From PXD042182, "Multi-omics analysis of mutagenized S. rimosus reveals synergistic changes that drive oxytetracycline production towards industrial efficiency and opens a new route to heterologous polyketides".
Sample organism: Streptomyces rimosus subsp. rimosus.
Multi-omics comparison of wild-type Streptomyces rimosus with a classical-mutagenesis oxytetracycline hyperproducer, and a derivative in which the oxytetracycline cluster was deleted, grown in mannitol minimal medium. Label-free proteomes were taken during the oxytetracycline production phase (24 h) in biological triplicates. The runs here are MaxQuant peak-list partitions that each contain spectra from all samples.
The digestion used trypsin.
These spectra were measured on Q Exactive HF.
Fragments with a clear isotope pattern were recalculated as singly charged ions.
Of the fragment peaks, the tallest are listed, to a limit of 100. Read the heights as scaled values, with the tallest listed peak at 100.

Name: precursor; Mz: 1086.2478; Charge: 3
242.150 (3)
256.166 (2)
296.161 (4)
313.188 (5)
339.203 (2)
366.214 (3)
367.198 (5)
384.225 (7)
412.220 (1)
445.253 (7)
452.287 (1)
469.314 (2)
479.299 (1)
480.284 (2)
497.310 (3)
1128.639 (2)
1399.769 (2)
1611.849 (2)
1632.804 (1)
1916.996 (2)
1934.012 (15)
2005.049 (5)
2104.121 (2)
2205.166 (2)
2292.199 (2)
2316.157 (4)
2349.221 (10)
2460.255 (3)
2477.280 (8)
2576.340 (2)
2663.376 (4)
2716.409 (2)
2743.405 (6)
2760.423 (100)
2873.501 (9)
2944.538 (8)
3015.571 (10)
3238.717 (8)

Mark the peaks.
mz,ion
445.253,y4
1128.639,y11
1399.769,y13
1611.849,y15
1934.012,y18
2005.049,y19
2104.121,y20
2205.166,y21
2292.199,y22
2349.221,y23
2477.280,y24
2576.340,y25
2663.376,y26
2760.423,y27
2873.501,y28
2944.538,y29
3015.571,y30
242.150,b2
313.188,b3
384.225,b4
497.310,b5
1916.996,y18-NH3
2460.255,y24-NH3
2743.405,y27-NH3
296.161,b3-NH3
366.214,b4-H2O
367.198,b4-NH3
479.299,b5-H2O
480.284,b5-NH3
469.314,a5
256.166,int. LAA
412.220,int. PSVQ

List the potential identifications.
QLAALPSVQGSTVAPPQPDRDTLAVIADAAQR
Chance of being right: 99%